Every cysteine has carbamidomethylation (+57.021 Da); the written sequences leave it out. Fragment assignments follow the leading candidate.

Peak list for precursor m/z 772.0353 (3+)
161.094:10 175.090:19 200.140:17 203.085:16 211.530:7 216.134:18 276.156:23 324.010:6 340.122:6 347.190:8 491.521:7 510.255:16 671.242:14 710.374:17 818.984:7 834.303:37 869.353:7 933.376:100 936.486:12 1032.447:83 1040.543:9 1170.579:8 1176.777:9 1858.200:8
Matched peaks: {"y2": 276.16, "y3": 347.19, "y4": 510.26, "y6": 710.37, "y9": 1040.54, "b2": 203.09, "b6": 671.24, "b7": 834.30, "b8": 933.38, "b9": 1032.45, "a2": 175.09, "internal AK": 200.14, "internal SK": 216.13, "internal SHD": 340.12}
Proposed sequence: AMESHDYVVLEDSKTVYAKE
Reliability: 0.99
Modified residues: none
Chemical formula: C101H156N24O36S
Bonds covered: 10 of 19
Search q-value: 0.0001
From protein: Uncharacterized protein (NVIE_012360, A0A060HFU1)
Residues: 242-261
Species: Nitrososphaera viennensis
Neutral mass: 2313.084 Da
Stretches of unproven order: A1-M2, E3-D6, L10-E11, D12-K14, T15-V16, K19-E20

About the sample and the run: The sample originates from Nitrososphaera viennensis EN76. The study examines how the soil ammonia-oxidizing archaeon Nitrososphaera viennensis responds to copper limitation induced by the chelator TETA. Transcriptomics compared copper-limited and copper-replete cultures. Proteomics covered only two copper-limited cultures harvested on day 13, with no control proteomes. Sample details: strain: EN76; material: cells; treatment: copper limitation (TETA chelator); time: 13 days; extract: TRIzol protein extract. Peptides were produced with trypsin as the protease. Instrument for these spectra: Q Exactive Plus. Peaks come from MaxQuant's processed lists, in which most multiply charged fragments are given as 1+.